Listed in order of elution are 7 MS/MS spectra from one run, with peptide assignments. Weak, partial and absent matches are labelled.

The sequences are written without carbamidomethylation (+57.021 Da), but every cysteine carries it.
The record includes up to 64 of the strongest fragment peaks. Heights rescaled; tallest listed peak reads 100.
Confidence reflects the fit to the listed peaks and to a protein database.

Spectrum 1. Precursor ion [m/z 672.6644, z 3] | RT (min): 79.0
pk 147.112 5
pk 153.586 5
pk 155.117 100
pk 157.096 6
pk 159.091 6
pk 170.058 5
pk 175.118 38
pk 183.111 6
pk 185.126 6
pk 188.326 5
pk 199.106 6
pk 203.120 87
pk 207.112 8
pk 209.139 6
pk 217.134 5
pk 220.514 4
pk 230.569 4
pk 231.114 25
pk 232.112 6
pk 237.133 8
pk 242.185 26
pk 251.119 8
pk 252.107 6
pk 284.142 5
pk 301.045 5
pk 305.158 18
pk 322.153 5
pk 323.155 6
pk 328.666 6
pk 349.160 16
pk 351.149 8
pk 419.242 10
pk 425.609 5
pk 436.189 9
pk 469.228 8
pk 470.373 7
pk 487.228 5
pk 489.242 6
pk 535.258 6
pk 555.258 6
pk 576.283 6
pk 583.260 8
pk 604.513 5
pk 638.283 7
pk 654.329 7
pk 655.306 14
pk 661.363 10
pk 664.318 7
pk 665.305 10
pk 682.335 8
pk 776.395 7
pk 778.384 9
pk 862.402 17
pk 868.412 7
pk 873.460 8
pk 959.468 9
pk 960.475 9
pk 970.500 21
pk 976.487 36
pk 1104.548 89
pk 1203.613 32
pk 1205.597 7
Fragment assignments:
  157.096 VG internal
  159.091 immonium W
  175.118 y1
  203.120 a2
  209.139 HV-CO internal
  231.114 b2
  237.133 HV internal
  252.107 NH internal
  349.160 PNH internal
  419.242 y3
  436.189 SPNH internal
  576.283 PNHVGA internal
  661.363 y5
  776.395 y13++
  862.402 y6-NH3
  959.468 y7-NH3
  960.475 y7-NH3 iso1
  976.487 y7
  1104.548 y9
  1203.613 y10
Plausible peptides:
1) VMFSPNHVGAPW[Dioxidation]LEMIR (0.90)
Precursor error: -2.2 ppm
Explained intensity: 51%
Bond coverage: 8 of 16
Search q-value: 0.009
Order taken from the database: V1-M2, F3-S4, P5-H7, G9-A10, P11-W12, L13-E14, M15-I16

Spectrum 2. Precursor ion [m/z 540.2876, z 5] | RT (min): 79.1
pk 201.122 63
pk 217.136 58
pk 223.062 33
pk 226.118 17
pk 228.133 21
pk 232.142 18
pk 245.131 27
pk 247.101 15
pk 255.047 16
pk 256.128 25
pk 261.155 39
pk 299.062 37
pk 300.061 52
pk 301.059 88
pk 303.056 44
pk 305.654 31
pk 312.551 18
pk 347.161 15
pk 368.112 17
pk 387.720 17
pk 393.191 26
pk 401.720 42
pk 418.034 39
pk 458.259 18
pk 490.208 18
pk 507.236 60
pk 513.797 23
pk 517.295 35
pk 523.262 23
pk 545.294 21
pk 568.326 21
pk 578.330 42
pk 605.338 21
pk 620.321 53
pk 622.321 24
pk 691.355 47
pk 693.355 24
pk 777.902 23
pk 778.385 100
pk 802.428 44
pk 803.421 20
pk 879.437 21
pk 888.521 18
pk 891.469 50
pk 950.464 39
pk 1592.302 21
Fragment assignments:
  201.122 a2
  261.155 y2
  578.330 y5
  691.355 b14-NH3++
  693.355 y6
  777.902 y14++
  879.437 y7
  950.464 y8
Plausible peptides:
1) EVSGIPRPGHIPSAIHVAWN[Deamidated]GFLNK (0.90)
Precursor error: -6.3 ppm
Explained intensity: 20%
Bond coverage: 6 of 24
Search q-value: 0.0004
Order taken from the database: E1-I11, P12-V17, G21-L23, N24-K25

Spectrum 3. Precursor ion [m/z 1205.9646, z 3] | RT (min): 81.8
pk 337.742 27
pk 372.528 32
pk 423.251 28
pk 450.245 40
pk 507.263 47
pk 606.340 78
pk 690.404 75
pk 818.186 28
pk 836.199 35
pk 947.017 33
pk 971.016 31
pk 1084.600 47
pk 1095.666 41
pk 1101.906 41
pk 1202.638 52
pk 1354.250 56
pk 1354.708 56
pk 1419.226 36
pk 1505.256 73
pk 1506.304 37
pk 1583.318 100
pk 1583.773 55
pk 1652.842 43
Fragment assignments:
  450.245 b5
  507.263 b6
  606.340 b7
  690.404 y13++
  1095.666 y11
  1419.226 y26++
  1505.256 y28++
  1583.318 y30++
Plausible peptides:
1) AAAVHGVATMMTAHVLYPALDDQRPATLSPAIIGR at M+1 (0.60)

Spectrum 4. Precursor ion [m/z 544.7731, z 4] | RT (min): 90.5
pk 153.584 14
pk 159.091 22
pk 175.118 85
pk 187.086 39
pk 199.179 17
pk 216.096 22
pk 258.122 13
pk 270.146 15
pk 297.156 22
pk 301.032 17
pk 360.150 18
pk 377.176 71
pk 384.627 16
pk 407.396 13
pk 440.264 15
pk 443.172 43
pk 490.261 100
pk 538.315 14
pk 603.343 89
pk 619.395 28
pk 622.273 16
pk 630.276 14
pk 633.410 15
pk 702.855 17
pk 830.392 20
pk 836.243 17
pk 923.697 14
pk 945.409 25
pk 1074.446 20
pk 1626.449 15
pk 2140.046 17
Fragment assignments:
  175.118 y1
  216.096 b2
  297.156 b3-H2O
  360.150 y3-NH3
  377.176 y3
  490.261 y4
  603.343 y5
Plausible peptides:
1) NTVFMVTHDVDEAILLSDR at M+1 (0.90)
Explained intensity: 47%
Bond coverage: 5 of 18
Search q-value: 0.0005
Order taken from the database: N1-T2, V3-I14, S17-D18

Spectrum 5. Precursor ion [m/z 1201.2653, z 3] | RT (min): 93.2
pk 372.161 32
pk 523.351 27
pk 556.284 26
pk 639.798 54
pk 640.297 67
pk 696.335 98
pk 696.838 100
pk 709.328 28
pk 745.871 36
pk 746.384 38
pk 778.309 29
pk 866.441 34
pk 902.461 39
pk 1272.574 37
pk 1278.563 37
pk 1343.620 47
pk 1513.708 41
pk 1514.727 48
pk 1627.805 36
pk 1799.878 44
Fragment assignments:
  372.161 b3
  639.798 b12++
  640.297 b12++ iso1
  696.335 b13++
  696.838 b13++ iso1
  745.871 b14++
  866.441 b16++
  1272.574 y11
  1278.563 b12
  1343.620 y12
  1513.708 y14
Plausible peptides:
1) HAYHDVGLAAENLVLQATALGLASHQMAGYHVDK at M+1 (0.60)

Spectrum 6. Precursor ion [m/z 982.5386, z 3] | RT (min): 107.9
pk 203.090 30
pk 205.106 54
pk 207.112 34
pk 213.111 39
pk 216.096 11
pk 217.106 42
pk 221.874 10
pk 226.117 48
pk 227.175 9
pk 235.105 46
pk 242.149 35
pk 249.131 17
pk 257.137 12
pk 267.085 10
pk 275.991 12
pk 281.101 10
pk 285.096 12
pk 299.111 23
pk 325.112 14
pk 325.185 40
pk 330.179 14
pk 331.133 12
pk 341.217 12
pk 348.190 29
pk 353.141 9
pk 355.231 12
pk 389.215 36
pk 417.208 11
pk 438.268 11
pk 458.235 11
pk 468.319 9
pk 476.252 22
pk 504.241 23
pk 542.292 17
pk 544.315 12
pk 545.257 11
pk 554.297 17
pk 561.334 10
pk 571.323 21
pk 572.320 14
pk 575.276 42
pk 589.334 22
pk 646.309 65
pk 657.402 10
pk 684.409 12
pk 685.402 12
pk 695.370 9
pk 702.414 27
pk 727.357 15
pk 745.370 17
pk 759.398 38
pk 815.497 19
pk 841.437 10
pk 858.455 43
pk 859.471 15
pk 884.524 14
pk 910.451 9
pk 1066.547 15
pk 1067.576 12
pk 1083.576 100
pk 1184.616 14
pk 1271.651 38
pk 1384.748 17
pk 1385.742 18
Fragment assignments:
  207.112 a2
  216.096 TN internal
  226.117 PQ internal
  227.175 LL internal
  235.105 b2
  242.149 LQ internal
  325.185 PQV internal
  330.179 b3-H2O
  341.217 NIL internal
  348.190 b3
  355.231 LQL internal
  389.215 y3
  438.268 PQVL internal
  458.235 b4-H2O
  468.319 LQLL internal
  476.252 b4
  504.241 y4
  542.292 y10++
  561.334 a5
  571.323 b5-H2O
  575.276 y5
  589.334 b5
  646.309 y6
  684.409 b6-H2O
  685.402 b6-NH3
  702.414 b6
  759.398 y7
  815.497 b7
  841.437 y8-NH3
  858.455 y8
  884.524 b8-H2O
  1066.547 y10-NH3
  1083.576 y10
  1184.616 y11
  1271.651 y12
  1384.748 y13
  1385.742 y13 iso1
Plausible peptides:
1) SFLQLLLSLTDTNILSTPQVLAADNQK at M+2 (0.98)
Explained intensity: 68%
Bond coverage: 16 of 26
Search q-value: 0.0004
Order taken from the database: S1-F2, S8-I14, P18-Q19, N25-K27

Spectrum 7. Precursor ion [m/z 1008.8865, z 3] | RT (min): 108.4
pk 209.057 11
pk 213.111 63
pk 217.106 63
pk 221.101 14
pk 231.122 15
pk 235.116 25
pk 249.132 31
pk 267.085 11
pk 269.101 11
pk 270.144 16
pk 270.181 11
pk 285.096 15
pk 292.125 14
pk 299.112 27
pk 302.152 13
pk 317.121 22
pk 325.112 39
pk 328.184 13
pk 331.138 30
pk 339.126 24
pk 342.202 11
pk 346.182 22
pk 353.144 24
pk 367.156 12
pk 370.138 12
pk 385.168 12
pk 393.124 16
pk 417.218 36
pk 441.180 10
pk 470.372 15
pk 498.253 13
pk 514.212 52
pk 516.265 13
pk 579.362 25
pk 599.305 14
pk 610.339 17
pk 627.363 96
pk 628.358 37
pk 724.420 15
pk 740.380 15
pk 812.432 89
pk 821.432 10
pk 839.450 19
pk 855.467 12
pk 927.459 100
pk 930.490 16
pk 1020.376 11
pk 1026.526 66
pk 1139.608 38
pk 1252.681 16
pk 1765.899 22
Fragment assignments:
  270.144 b3-H2O
  270.181 GLV internal
  328.184 VLD internal
  342.202 LDL internal
  346.182 y3
  385.168 PTEG internal
  417.218 y4
  498.253 b5-H2O
  514.212 PTEGE internal
  516.265 b5
  724.420 b7-H2O
  812.432 y8
  927.459 y9
  1026.526 y10
  1139.608 y11
  1765.899 y17
Plausible peptides:
1) STVLDLLM[Oxidation]GLVVPTEGEILVDGQPIAGNR at M+2 (0.90)
Explained intensity: 40%
Bond coverage: 8 of 28
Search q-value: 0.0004
Order taken from the database: S1-D5, L6-V12, P13-I18, G22-I25, G27-R29

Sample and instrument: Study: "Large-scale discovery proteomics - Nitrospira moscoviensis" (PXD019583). This sample is of Nitrospira moscoviensis origin. Experimental condition: run type: fraction series; strain: M-1; genome: NZ_CP011801.1; material: cells; medium: NOB mineral salts medium with nitrite; setting: membrane bioreactor, steady state; extract: soluble protein fraction, high pH reversed-phase fractionated; fraction: high pH fraction 8. Proteolysis: trypsin. MS used: Q Exactive.